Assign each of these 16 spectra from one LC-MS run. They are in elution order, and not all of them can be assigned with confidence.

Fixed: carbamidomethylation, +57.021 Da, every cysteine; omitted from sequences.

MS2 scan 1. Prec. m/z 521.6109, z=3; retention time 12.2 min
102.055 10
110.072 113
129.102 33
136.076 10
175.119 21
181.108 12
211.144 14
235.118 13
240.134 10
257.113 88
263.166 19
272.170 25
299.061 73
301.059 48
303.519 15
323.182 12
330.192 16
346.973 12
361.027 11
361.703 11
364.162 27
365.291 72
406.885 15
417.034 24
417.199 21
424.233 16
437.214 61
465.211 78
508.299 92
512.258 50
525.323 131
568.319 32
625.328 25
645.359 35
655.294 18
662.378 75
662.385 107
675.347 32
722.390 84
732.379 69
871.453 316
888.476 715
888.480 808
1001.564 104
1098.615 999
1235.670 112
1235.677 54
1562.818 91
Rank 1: (fo)-VEAHPIPEHPRPR
Chance of being right: 80%
Also possible: something unlisted, 20%
Annotated peaks: y1 = 175.119 | y2 = 272.170 | y4 = 525.323 | y4++ = 263.166 | y5 = 662.385 | y7 = 888.480 | y8 = 1001.564 | y9 = 1098.615 | y10 = 1235.677 | b2 = 257.113 | b4 = 465.211 | b6 = 675.347 | y4-NH3 = 508.299 | y5-NH3 = 645.359 | y5-NH3++ = 323.182 | y7-NH3 = 871.453 | a4 = 437.214 | precursor = 1562.818 | int(PI) = 211.144 | int(HP) = 235.118 | int(PEH) = 364.162 | imm. E = 102.055 | imm. H = 110.072

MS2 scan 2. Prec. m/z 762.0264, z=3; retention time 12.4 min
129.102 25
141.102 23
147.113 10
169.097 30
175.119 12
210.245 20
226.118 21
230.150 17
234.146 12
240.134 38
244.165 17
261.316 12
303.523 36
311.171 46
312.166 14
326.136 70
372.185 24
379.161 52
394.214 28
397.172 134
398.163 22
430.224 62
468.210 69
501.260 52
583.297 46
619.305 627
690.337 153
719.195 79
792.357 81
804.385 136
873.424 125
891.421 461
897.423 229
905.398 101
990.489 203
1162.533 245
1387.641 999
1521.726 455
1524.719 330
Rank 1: (fo)-EAPAAATKEPQGDVSNAPSNSSK
Chance of being right: 85%
Also possible: something unlisted, 15%
Mods: formylation on the N-terminus; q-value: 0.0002; Residues whose order the peaks leave open: E1-P3, T7-E9, P10-Q11, G12-D13, P18-S21
Annotated peaks: y1 = 147.113 | y2 = 234.146 | y6 = 619.305 | y7 = 690.337 | y8 = 804.385 | y9 = 891.421 | y10 = 990.489 | y12 = 1162.533 | y14 = 1387.641 | y17++ = 873.424 | b3 = 326.136 | b4 = 397.172 | b5 = 468.210 | b9 = 897.423 | y1-H2O = 129.102 | b4-H2O = 379.161 | int(AP-CO) = 141.102 | int(AP) = 169.097 | int(PQ) = 226.118 | int(TK) = 230.150 | int(APA) = 240.134 | int(APAA) = 311.171 | int(VSNA) = 372.185

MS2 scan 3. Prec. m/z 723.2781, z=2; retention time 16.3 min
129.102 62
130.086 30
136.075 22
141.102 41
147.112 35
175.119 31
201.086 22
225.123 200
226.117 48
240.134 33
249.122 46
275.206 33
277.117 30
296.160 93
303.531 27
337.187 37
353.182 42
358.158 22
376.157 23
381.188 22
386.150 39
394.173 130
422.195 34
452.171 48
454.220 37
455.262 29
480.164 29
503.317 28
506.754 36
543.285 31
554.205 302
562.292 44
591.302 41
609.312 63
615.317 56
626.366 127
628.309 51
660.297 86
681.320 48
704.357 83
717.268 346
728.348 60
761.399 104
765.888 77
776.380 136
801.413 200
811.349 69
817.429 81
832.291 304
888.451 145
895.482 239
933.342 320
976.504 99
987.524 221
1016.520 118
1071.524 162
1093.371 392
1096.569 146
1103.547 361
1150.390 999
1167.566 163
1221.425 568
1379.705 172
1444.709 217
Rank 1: (fo)-VPAGCTDYCCSK
Chance of being right: 80%
Also possible: something unlisted, 20%
Annotated peaks: y1 = 147.112 | y3 = 394.173 | y4 = 554.205 | y5 = 717.268 | y6 = 832.291 | y7 = 933.342 | y8 = 1093.371 | y9 = 1150.390 | y10 = 1221.425 | b2 = 225.123 | b3 = 296.160 | b4 = 353.182 | y1-H2O = 129.102 | y1-NH3 = 130.086 | int(PAG) = 226.117 | int(PAGC) = 386.150 | imm. Y = 136.075

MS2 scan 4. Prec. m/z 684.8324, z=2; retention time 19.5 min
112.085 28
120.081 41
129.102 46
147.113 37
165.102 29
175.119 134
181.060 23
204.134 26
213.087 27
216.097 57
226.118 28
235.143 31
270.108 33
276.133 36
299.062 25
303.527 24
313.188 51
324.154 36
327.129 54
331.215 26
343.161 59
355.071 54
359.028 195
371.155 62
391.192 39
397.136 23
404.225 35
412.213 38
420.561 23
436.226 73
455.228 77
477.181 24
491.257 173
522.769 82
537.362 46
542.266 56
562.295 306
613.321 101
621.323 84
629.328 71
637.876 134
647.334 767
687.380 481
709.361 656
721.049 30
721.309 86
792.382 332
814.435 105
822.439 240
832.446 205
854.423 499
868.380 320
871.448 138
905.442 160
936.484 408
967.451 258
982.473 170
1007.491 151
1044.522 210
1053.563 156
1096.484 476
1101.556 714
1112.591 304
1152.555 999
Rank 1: SQTDNLFASGTAR picked at isotope +1
Chance of being right: 99%
Also possible: none close
Mods: none; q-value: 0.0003; Residues whose order the peaks leave open: S1-Q2, T3-D4, G10-A12
Annotated peaks: y1 = 175.119 | y4 = 404.225 | y5 = 491.257 | y6 = 562.295 | y7 = 709.361 | y8 = 822.439 | y9 = 936.484 | y11 = 1152.555 | b2 = 216.097 | int(DNL) = 343.161 | imm. R-NH3 = 112.085 | imm. F = 120.081

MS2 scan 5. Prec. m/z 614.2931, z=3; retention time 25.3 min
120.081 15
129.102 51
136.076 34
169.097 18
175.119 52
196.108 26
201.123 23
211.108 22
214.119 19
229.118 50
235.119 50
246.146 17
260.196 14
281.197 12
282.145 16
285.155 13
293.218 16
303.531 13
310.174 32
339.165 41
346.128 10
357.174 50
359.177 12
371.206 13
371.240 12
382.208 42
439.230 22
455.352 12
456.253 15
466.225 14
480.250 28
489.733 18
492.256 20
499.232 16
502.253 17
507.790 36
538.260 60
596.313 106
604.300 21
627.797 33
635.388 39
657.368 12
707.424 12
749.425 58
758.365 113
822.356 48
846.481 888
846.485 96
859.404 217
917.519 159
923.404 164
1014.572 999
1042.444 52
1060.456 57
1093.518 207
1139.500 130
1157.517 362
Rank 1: (fo)-SLQVIDPHTHEYM(ox)AR
Chance of being right: 85%
Also possible: something unlisted, 15%
Mods: formylation on the N-terminus and oxidation on M13; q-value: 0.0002; Residues whose order the peaks leave open: S1-L2, V4-D6, H10-A14
Annotated peaks: y1 = 175.119 | y6 = 822.356 | y7 = 923.404 | y8 = 1060.456 | y9 = 1157.517 | b2 = 229.118 | b3 = 357.174 | y4-CH4SO = 492.256 | y7-CH4SO = 859.404 | y8-H2O = 1042.444 | y9-CH4SO = 1093.518 | y9-H2O = 1139.500 | b2-H2O = 211.108 | b3-H2O = 339.165 | a2 = 201.123 | imm. Y = 136.076

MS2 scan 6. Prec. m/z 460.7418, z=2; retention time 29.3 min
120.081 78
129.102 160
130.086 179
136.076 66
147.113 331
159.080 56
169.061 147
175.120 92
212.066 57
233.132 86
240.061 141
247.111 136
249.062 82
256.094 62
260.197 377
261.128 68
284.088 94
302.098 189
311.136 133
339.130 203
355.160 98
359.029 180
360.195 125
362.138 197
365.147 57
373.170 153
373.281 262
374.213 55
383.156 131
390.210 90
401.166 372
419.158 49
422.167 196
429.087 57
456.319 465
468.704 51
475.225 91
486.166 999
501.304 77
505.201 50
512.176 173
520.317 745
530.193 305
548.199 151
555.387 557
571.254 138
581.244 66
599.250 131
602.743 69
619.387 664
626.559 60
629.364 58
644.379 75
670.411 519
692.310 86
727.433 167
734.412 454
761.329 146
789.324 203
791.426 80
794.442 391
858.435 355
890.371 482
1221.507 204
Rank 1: (fo)-TGDVM(ox)ILK
Chance of being right: 90%
Also possible: none close
Mods: formylation on the N-terminus and oxidation on M5; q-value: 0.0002; Residues whose order the peaks leave open: none
Annotated peaks: y1 = 147.113 | y2 = 260.197 | y3 = 373.281 | y4 = 520.317 | y5 = 619.387 | y6 = 734.412 | y7 = 791.426 | b3 = 302.098 | b4 = 401.166 | b5 = 548.199 | y1-H2O = 129.102 | y1-NH3 = 130.086 | y4-CH4SO = 456.319 | y5-CH4SO = 555.387 | y6-CH4SO = 670.411 | y7-CH4SO = 727.433 | b2-H2O = 169.061 | b3-H2O = 284.088 | b4-H2O = 383.156 | b5-H2O = 530.193 | a4 = 373.170 | int(VM(ox)I) = 360.195 | int(DVM(ox)) = 362.138 | int(M(ox)IL) = 374.213 | int(GDVM(ox)) = 419.158 | int(DVM(ox)I) = 475.225

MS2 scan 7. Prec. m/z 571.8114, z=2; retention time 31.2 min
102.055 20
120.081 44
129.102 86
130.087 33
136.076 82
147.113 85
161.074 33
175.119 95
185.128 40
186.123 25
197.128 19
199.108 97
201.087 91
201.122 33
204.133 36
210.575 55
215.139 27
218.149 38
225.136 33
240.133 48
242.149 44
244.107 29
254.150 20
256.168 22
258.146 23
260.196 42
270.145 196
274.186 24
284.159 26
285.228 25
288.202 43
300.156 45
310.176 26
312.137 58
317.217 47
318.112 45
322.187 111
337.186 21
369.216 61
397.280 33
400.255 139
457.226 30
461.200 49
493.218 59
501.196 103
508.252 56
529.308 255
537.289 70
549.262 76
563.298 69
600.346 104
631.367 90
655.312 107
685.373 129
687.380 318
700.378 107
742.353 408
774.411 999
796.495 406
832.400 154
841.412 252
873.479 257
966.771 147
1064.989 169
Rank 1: (fo)-VAAVSSAPLSGR
Chance of being right: 85%
Also possible: something unlisted, 15%
Mods: formylation on the N-terminus; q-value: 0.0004; Residues whose order the peaks leave open: V1-A2, P8-G11
Annotated peaks: y1 = 175.119 | y5 = 529.308 | y6 = 600.346 | y7 = 687.380 | y8 = 774.411 | y9 = 873.479 | b2 = 199.108 | b3 = 270.145 | b4 = 369.216 | a3 = 242.149 | precursor-NH3++ = 563.298 | int(AVS-H2O) = 240.133 | int(AVS) = 258.146

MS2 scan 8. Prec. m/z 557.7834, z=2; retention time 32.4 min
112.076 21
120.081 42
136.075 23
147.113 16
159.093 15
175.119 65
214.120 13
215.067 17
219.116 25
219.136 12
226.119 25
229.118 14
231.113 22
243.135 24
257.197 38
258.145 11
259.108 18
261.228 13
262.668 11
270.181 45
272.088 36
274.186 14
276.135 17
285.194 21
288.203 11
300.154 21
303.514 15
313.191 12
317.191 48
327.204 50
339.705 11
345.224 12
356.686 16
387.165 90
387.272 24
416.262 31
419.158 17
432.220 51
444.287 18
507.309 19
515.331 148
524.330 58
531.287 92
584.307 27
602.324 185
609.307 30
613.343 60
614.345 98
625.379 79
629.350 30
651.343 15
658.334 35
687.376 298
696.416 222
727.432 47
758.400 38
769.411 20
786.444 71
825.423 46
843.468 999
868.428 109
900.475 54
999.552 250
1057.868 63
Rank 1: (fo)-DAGFATHLVR
Chance of being right: 80%
Also possible: something unlisted, 20%
Annotated peaks: y1 = 175.119 | y2 = 274.186 | y3 = 387.272 | y4 = 524.330 | y5 = 625.379 | y5++ = 313.191 | y6 = 696.416 | b2 = 215.067 | b3 = 272.088 | b4 = 419.158 | y4-NH3 = 507.309 | y6-H2O++ = 339.705 | int(AGF) = 276.135 | imm. F = 120.081

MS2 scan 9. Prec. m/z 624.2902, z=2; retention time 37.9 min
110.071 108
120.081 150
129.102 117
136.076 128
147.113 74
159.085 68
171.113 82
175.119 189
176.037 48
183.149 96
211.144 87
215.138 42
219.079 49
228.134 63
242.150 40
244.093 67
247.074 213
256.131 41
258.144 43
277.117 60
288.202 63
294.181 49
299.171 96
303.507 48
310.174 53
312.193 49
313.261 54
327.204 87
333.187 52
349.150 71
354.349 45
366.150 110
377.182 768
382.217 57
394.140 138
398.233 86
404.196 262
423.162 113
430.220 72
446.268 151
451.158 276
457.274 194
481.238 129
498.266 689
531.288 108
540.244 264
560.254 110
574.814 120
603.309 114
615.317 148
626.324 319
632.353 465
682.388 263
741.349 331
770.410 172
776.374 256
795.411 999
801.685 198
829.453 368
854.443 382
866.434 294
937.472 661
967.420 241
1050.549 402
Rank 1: (fo)-M(ox)AFLDGAPPER
Chance of being right: 90%
Also possible: none close
Mods: formylation on the N-terminus and oxidation on M1; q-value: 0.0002; Residues whose order the peaks leave open: G6-A7, P8-E10
Annotated peaks: y1 = 175.119 | y4 = 498.266 | y6 = 626.324 | y7 = 741.349 | y8 = 854.443 | b1 = 176.037 | b2 = 247.074 | b3 = 394.140 | y4-NH3 = 481.238 | a2 = 219.079 | a3 = 366.150 | int(DGA) = 244.093 | imm. F = 120.081

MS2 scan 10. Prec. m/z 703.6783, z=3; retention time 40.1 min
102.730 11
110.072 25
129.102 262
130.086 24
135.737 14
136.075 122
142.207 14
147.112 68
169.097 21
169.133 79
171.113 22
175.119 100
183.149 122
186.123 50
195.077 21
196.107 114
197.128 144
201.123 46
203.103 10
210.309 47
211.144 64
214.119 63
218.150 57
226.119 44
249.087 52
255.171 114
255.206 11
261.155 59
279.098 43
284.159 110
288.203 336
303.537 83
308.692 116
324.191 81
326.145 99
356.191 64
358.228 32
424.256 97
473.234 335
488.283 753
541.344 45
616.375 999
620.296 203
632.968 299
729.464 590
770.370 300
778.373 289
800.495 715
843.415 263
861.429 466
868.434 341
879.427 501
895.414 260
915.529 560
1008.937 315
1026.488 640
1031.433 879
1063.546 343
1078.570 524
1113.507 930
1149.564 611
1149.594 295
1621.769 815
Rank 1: (fo)-GKPIM(ox)TDEDYDALKAELR
Chance of being right: 90%
Also possible: none close
Mods: formylation on the N-terminus and oxidation on M5; Residues whose order the peaks leave open: G1-K2, P3-I4, M5-D9, A15-E16
Annotated peaks: y1 = 175.119 | y2 = 288.203 | y4 = 488.283 | y5 = 616.375 | y5++ = 308.692 | y6 = 729.464 | y7 = 800.495 | y8 = 915.529 | b2 = 214.119 | b4 = 424.256 | b9 = 1031.433 | y14-CH4SO = 1621.769 | b2-H2O = 196.107 | a2 = 186.123 | int(PI-CO) = 183.149 | int(PI) = 211.144 | int(DY) = 279.098 | imm. Y = 136.075

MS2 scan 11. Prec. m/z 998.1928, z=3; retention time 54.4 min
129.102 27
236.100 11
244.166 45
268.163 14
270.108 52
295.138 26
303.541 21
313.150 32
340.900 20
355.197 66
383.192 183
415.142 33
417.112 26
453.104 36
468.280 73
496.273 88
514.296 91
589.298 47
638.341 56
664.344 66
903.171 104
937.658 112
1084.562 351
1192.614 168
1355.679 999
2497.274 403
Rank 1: IPGDLPAVSYAPNTLKPVSASVEGN(deam)GAAAPK
Chance of being right: 60%
Also possible: something unlisted, 40%
Annotated peaks: y2 = 244.166 | y6 = 514.296 | y15 = 1355.679 | y26 = 2497.274 | b3 = 268.163 | b4 = 383.192 | b5 = 496.273 | b11 = 1084.562 | y1-H2O = 129.102 | a4 = 355.197 | a5 = 468.280 | int(PGD) = 270.108 | int(PNT-H2O) = 295.138 | int(PNT) = 313.150 | int(PAVSYA) = 589.298

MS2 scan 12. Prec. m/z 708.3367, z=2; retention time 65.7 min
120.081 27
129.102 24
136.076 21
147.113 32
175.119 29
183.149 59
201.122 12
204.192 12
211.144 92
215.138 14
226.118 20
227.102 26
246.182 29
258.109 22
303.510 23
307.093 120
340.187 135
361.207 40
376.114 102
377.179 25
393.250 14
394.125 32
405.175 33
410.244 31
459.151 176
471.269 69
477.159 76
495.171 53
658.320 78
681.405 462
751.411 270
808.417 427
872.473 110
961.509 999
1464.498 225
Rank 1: (fo)-YDSTLGTFAADVK
Chance of being right: 90%
Also possible: none close
Mods: formylation on the N-terminus; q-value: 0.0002; Residues whose order the peaks leave open: Y1-D2, T7-A10
Annotated peaks: y1 = 147.113 | y2 = 246.182 | y3 = 361.207 | y7 = 751.411 | y8 = 808.417 | b2 = 307.093 | b3 = 394.125 | b4 = 495.171 | y1-H2O = 129.102 | b3-H2O = 376.114 | b4-H2O = 477.159 | int(AAD) = 258.109 | int(GTFA) = 377.179 | int(FAAD) = 405.175 | imm. F = 120.081 | imm. Y = 136.076

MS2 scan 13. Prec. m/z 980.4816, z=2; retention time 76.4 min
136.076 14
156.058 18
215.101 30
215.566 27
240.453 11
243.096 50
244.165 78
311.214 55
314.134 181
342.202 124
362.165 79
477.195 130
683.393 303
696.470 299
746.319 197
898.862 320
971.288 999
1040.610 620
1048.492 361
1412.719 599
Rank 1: (fo)-DVAYADQEPLFPWRPK
Chance of being right: 35%
Also possible: something unlisted, 65%
Annotated peaks: y2 = 244.165 | y5 = 683.393 | y8 = 1040.610 | y11 = 1412.719 | b2 = 243.096 | b3 = 314.134 | b4 = 477.195 | a2 = 215.101 | imm. Y = 136.076

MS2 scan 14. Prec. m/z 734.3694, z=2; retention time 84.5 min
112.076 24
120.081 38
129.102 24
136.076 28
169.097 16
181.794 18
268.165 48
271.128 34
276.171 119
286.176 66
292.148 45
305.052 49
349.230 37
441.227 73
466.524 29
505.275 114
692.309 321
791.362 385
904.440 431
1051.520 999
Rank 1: ALTMFLVTD(-h2o)DGFR
Chance of being right: 15%
Also possible: ALTMFLVTDD(-h2o)GFR, 15%; something unlisted, 70%
Annotated peaks (first sequence): y6 = 692.309 | y7 = 791.362 | y8 = 904.440 | y9 = 1051.520 | b3 = 286.176 | b3-H2O = 268.165 | imm. F = 120.081

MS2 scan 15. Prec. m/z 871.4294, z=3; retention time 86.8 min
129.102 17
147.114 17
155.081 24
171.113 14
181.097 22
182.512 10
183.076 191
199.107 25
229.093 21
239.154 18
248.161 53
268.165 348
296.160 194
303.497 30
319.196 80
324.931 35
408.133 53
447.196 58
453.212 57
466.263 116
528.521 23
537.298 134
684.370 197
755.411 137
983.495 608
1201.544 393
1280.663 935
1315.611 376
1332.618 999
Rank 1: (fo)-GPIQNLDDHLSNPTVNNAFAFATK
Chance of being right: 30%
Also possible: something unlisted, 70%
Annotated peaks: y1 = 147.114 | y2 = 248.161 | y3 = 319.196 | y4 = 466.263 | y5 = 537.298 | y6 = 684.370 | y7 = 755.411 | y9 = 983.495 | y12 = 1280.663 | b2 = 183.076 | b3 = 296.160 | b12 = 1332.618 | y1-H2O = 129.102 | b11-NH3 = 1201.544 | a2 = 155.081 | a3 = 268.165 | int(PT-CO) = 171.113 | int(PT-H2O) = 181.097 | int(PT) = 199.107 | int(NN) = 229.093 | int(NNAF) = 447.196 | int(DHLS) = 453.212

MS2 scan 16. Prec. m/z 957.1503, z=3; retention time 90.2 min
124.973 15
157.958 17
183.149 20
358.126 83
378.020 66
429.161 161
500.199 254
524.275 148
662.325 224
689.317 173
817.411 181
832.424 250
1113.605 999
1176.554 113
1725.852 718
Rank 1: (fo)-EAEAALAADPAANKEYLPIAGLPEFNR
Chance of being right: 40%
Also possible: something unlisted, 60%
Annotated peaks: y5 = 662.325 | y7 = 832.424 | y10 = 1113.605 | b3 = 358.126 | b4 = 429.161 | b5 = 500.199

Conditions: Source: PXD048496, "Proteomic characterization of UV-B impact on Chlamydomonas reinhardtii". Organism(s): Chlamydomonas reinhardtii. Cells disrupted with glass beads; membrane-enriched pellet solubilized in SDS/Laemmli, stacked in NuPAGE gel, in-gel trypsin digestion; nanoLC-MS/MS on a C18 column with 120-min gradient, Q Exactive HF, label-free. Conditions of this sample: material: cells, membrane-enriched pellet; treatment: control (UV-B blocked); time: 16 h; medium: High Salt Medium. Digest: trypsin. Acquired on Q Exactive HF.